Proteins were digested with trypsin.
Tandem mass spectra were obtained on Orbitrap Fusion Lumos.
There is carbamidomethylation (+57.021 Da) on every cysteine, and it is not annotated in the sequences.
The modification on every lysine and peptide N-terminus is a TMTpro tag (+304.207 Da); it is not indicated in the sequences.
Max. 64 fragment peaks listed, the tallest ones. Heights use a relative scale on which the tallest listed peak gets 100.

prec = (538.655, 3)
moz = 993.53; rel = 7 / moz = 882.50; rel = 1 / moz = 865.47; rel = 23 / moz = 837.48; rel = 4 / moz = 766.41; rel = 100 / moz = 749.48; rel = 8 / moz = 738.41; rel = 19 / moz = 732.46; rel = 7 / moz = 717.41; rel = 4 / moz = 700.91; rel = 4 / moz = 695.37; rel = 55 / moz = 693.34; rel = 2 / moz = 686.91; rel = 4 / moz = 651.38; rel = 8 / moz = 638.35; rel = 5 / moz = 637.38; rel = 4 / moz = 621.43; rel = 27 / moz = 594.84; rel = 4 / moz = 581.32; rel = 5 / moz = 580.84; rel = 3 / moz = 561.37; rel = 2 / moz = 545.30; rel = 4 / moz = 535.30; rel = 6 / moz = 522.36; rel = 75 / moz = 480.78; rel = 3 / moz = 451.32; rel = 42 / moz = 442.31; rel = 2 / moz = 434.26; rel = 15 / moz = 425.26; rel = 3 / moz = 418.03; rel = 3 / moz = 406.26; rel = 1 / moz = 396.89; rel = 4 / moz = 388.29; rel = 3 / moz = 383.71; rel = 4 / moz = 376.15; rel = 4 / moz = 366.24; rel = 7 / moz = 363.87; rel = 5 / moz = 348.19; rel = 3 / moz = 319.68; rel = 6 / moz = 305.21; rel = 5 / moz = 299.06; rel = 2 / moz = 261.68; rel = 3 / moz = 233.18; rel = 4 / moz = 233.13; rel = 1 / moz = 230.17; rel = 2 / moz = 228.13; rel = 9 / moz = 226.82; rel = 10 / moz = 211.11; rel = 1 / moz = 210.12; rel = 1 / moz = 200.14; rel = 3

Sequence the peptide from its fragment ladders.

Charge 3+ and m/z 538.655 put the neutral mass of the precursor at 1612.943 Da.

y series, read from the C-terminus, beginning at water plus a proton (19.018):
y1 451.32: +432.30 = K(+304.21)
y2 522.36: +71.04 = A
y3 621.43: +99.07 = V
y4 749.48: +128.05 = Q
Delta mass, final y ion to intact peptide (MH+): 864.47 = a gap that this step does not resolve

b ladder as read from the N-terminus, with a proton (1.007) as the base:
b1 434.26: +433.25 = E with the terminal +304.21
b2 581.32: +147.06 = F
b3 638.35: +57.03 = G
b4 695.37: +57.02 = G
b5 766.41: +71.04 = A
b6 865.47: +99.06 = V
b7 993.53: +128.06 = Q
From the last b ion to the whole peptide (MH+, less water): 602.41 = a gap that this step does not resolve

matched_peptide = EFGGAVQVAK; calculated_mass = 1612.943 Da.

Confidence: almost certain, 99%
Matched peaks: [(200.14, "int VQ-28"), (228.13, "int VQ"), (261.68, "y2^2"), (305.21, "tag ion"), (406.26, "a1"), (434.26, "b1"), (451.32, "y1"), (522.36, "y2"), (581.32, "b2"), (621.43, "y3"), (638.35, "b3"), (695.37, "b4"), (732.46, "y4-17"), (738.41, "a5"), (749.48, "y4"), (766.41, "b5"), (837.48, "a6"), (865.47, "b6"), (993.53, "b7")]